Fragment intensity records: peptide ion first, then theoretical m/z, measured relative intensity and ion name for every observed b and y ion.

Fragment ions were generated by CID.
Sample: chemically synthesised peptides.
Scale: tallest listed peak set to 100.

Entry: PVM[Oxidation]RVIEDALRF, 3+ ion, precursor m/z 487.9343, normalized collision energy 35
166.086,10% [y1]  197.128,8% [b2]  250.636,3% [b4^2+]  300.170,13% [b5^2+]
322.187,5% [y2]  356.712,17% [b6^2+]  421.234,21% [b7^2+]  435.271,24% [y3]
478.747,30% [b8^2+]  481.769,17% [y8^2+]  500.265,3% [b4]  506.309,27% [y4]
514.266,3% [b9^2+]  559.819,8% [y9^2+]  570.808,3% [b10^2+]  599.333,8% [b5]
621.336,21% [y5]  633.337,100% [y10^2+]  648.858,14% [b11^2+]  682.871,48% [y11^2+]
712.417,10% [b6]  750.378,21% [y6]  841.460,2% [b7]  863.462,3% [y7]

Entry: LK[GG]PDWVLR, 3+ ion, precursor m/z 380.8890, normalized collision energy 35
175.119,6% [y1]  194.139,11% [y3^2+]  284.658,5% [b4^2+]  287.179,14% [y4^2+]
288.203,100% [y2]  356.229,26% [b2]  387.271,36% [y3]  393.219,65% [y6^2+]
427.232,41% [b6^2+]  483.774,6% [b7^2+]  514.288,4% [y7^2+]  568.309,8% [b4]
573.351,6% [y4]  754.388,16% [b5]

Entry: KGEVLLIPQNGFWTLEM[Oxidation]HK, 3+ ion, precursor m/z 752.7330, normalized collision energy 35
280.628,2% [y4^2+]  284.172,4% [y2]  315.166,4% [b3]  337.171,2% [y5^2+]
377.247,2% [b7^2+]  387.694,3% [y6^2+]  414.235,14% [b4]  425.773,2% [b8^2+]
431.207,14% [y3]  480.734,11% [y7^2+]  489.803,3% [b9^2+]  527.319,35% [b5]
546.824,8% [b10^2+]  554.268,9% [y8^2+]  560.250,23% [y4]  575.335,38% [b11^2+]
582.779,19% [y9^2+]  639.800,19% [y10^2+]  640.403,67% [b6]  648.869,10% [b12^2+]
673.334,31% [y5]  703.830,58% [y11^2+]  741.909,20% [b13^2+]  753.487,1% [b7]
774.381,55% [y6]  792.433,3% [b14^2+]  808.898,30% [y13^2+]  848.975,2% [b15^2+]
850.540,4% [b8]  865.440,23% [y14^2+]  913.496,7% [b16^2+]  921.982,22% [y15^2+]
960.461,100% [y7]  971.516,10% [y16^2+]  978.598,14% [b9]  987.014,3% [b17^2+]
1036.038,4% [y17^2+]  1055.543,17% [b18^2+]  1064.548,43% [y18^2+]  1092.641,17% [b10]
1107.529,8% [y8]  1149.663,15% [b11]  1164.551,14% [y9]  1278.594,14% [y10]
1296.731,15% [b12]  1406.652,2% [y11]  1482.810,1% [b13]  1503.705,8% [y12]

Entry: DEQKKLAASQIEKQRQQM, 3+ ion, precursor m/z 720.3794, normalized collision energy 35
245.077,6% [b2]  278.117,1% [y2]  371.708,2% [b6^2+]  373.135,8% [b3]
406.175,2% [y3]  409.719,10% [y6^2+]  442.745,2% [b8^2+]  474.240,6% [y7^2+]
486.261,3% [b9^2+]  501.230,5% [b4]  530.782,9% [y8^2+]  550.291,3% [b10^2+]
562.277,16% [y4]  594.811,4% [y9^2+]  606.833,12% [b11^2+]  629.325,13% [b5]
638.327,14% [y10^2+]  671.354,72% [b12^2+]  673.846,35% [y11^2+]  690.335,35% [y5]
709.364,36% [y12^2+]  735.402,7% [b13^2+]  742.409,8% [b6]  765.906,63% [y13^2+]
799.431,10% [b14^2+]  813.446,7% [b7]  818.430,23% [y6]  829.954,100% [y14^2+]
877.481,11% [b15^2+]  884.484,8% [b8]  894.001,41% [y15^2+]  941.511,17% [b16^2+]
947.473,34% [y7]  958.031,9% [y16^2+]  971.516,4% [b9]  1005.540,9% [b17^2+]
1060.557,11% [y8]  1099.574,3% [b10]  1188.615,1% [y9]  1212.658,4% [b11]
1275.647,3% [y10]  1341.701,4% [b12]

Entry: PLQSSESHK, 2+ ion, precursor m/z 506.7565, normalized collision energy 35
147.113,4% [y1]  211.144,37% [b2]  284.172,4% [y2]  294.143,1% [y5^2+]
337.659,4% [y6^2+]  339.203,34% [b3]  371.204,16% [y3]  401.688,15% [y7^2+]
426.235,12% [b4]  433.704,16% [b8^2+]  458.230,35% [y8^2+]  500.246,12% [y4]
513.267,3% [b5]  587.278,16% [y5]  642.309,9% [b6]  674.310,79% [y6]
729.341,4% [b7]  802.369,100% [y7]  866.400,26% [b8]  915.453,19% [y8]

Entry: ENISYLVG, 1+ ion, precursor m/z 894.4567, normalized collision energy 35
538.287,1% [y5]  607.272,5% [b5]  720.356,31% [b6]  819.425,100% [b7]

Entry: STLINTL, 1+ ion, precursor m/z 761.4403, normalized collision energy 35
302.171,15% [b3]  347.193,14% [y3]  415.255,42% [b4]  460.277,15% [y4]
529.298,36% [b5]  573.361,16% [y5]  630.346,100% [b6]